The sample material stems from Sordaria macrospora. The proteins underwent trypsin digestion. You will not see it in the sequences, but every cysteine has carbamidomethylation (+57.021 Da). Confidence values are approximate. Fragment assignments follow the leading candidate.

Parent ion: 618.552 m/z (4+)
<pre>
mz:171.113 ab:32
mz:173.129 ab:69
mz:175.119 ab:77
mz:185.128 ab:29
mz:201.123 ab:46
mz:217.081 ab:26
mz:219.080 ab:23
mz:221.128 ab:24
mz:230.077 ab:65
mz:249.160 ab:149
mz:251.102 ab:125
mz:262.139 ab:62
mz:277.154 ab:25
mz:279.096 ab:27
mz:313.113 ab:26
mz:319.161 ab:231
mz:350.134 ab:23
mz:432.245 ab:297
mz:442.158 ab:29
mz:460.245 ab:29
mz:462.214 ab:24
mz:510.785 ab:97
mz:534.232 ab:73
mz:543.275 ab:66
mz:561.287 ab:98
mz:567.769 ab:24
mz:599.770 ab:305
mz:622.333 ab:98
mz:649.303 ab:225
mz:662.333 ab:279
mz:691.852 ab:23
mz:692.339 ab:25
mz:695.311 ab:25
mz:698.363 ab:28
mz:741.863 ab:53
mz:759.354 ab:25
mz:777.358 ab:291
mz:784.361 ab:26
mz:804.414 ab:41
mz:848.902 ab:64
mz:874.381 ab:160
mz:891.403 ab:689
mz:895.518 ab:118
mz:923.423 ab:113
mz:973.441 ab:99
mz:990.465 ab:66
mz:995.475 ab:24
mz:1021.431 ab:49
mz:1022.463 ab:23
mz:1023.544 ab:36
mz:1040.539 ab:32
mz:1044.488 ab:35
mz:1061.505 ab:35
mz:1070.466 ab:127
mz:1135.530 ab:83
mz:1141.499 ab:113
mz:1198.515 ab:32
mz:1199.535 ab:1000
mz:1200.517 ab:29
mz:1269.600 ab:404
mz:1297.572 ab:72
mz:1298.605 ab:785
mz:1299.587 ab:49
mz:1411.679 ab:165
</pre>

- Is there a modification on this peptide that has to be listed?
  Yes, it bears oxidation on M9.

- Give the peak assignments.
  y2 262.139, y3 319.161, y4 432.245, y5 561.287, y6 662.333, y7 777.358, y8 891.403, y9 990.465, y10 1061.505, b2 277.154, b8 923.423, b8++ 462.214, b9 1070.466, b10 1141.499, b11 1198.515, b11++ 599.770, b12++ 649.303, y5-H2O 543.275, y7-H2O 759.354, y8-NH3 874.381, y9-NH3 973.441, y10-NH3 1044.488, a2 249.160, internal-AV 171.113, internal-LS-CO 173.129, internal-IA 185.128, internal-LS 201.123, internal-DT 217.081, internal-M[Oxidation]A 219.080, internal-ND 230.077

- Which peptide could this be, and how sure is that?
  YLSGHHDIM[Oxidation]AGVIAVNDTELGDK
Match confidence: very high
Runners-up: none

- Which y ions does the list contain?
  y2, y3, y4, y5, y6, y7, y8, y9 and y10.

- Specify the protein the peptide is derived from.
  Cystathionine beta-lyase (SMACR_01824, A0A8S9A3J4), residues 239 to 261.